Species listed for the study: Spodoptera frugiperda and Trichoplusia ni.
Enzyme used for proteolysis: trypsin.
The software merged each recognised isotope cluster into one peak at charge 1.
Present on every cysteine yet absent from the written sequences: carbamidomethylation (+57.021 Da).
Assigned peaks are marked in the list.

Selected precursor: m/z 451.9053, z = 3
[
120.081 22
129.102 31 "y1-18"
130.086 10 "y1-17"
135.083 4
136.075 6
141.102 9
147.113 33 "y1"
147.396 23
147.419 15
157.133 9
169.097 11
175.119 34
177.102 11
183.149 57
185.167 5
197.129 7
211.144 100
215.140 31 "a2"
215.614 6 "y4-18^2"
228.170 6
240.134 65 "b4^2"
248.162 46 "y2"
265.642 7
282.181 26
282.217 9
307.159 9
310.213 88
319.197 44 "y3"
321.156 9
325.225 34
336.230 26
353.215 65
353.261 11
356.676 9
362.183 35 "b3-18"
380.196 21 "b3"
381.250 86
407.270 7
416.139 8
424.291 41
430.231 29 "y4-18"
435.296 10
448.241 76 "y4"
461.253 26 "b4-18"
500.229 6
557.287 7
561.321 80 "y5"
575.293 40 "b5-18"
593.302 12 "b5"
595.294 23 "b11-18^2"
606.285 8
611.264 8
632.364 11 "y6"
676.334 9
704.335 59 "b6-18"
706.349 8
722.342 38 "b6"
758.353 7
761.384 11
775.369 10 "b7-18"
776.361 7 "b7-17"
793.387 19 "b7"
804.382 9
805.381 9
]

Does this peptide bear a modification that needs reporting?
No reportable modification.

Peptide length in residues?
12 residues in total.

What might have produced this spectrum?
ELHVNEAIEATK, 99%

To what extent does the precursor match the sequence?
Calculated m/z: 451.9051; error: +0.4 ppm.

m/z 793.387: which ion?
That's b7 at m/z 793.387, in other words the first 7 residues (ELHVNEA), charge 1+.